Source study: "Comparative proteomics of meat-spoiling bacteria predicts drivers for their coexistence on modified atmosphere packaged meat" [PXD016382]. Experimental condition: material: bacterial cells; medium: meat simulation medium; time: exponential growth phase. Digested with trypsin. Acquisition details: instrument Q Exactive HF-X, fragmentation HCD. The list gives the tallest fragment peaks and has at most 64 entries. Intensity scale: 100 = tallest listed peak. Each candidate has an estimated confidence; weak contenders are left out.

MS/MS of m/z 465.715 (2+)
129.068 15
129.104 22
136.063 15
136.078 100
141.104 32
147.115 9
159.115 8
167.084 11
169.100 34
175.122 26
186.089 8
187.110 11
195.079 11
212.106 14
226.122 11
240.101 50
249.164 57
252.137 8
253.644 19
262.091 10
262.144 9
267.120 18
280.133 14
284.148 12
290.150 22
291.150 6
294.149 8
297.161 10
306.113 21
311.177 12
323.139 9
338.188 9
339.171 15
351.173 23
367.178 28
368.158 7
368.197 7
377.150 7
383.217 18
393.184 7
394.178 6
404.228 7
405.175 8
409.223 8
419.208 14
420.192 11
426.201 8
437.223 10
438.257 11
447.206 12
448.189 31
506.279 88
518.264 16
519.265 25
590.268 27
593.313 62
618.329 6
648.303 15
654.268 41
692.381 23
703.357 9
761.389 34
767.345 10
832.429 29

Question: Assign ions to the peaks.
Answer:
147.115 y1 +K
262.144 y2 +D
393.184 y3 +M
654.268 y5 +NM[Oxidation]
767.345 y6 +I
129.104 y1-18
590.268 y5-64
703.357 y6-64
249.164 a2
136.078 imm. Y

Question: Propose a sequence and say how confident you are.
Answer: {"YINM[Oxidation]MDK": "probable", "YINMM[Oxidation]DK": "outside chance"}
Positional isomers that this scan does not fully resolve.

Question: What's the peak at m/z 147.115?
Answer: That's y1 at m/z 147.115, in other words the last residue (K), charge 1+.

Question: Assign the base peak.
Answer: m/z 136.078 is identified as imm. Y, representing the immonium ion of tyrosine.

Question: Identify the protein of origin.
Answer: serine-type D-Ala-D-Ala carboxypeptidase (dacA, A0A2X0SB16, Brochothrix thermosphacta), residues 149 to 155 (shared; other genes: 1).

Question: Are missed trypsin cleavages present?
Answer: There are none.